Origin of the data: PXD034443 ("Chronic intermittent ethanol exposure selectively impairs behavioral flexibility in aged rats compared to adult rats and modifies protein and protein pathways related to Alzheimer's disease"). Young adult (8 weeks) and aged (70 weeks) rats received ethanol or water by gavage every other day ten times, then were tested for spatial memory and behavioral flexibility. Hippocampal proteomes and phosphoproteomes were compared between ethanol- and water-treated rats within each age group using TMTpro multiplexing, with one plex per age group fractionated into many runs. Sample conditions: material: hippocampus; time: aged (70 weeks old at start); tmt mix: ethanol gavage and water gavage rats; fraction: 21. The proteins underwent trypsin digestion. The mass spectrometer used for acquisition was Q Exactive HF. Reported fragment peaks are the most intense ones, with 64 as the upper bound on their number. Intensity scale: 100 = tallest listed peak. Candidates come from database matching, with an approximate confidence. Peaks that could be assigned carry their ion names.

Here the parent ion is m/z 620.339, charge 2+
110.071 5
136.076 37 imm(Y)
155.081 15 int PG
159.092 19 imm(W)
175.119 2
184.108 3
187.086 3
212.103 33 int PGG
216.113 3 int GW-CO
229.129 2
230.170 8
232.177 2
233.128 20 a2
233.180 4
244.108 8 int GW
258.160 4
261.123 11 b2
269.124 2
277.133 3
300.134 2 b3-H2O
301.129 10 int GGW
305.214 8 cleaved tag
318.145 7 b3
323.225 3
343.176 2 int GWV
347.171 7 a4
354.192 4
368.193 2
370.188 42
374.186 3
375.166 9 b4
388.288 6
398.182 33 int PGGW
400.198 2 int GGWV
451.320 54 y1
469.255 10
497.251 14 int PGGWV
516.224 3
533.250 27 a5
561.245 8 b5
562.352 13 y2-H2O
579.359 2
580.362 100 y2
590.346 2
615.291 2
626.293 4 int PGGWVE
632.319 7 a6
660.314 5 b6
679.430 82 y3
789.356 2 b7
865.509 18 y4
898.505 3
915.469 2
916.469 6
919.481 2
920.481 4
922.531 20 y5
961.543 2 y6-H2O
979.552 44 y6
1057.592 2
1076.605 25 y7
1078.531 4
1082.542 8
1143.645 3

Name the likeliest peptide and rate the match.
  YPGGWVEK(+304.21), probability 0.99

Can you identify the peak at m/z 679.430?
m/z 679.430 is assigned as y3, that is, the last 3 residues (VEK), charge 1+.

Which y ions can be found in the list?
y1, y2, y3, y4, y5, y6 and y7.

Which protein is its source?
Sodium/potassium-transporting ATPase subunit alpha-2 (Atp1a2, P06686), residues 1009 to 1016; the same sequence is also encoded elsewhere (other genes: 1).

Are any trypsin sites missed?
No site was missed.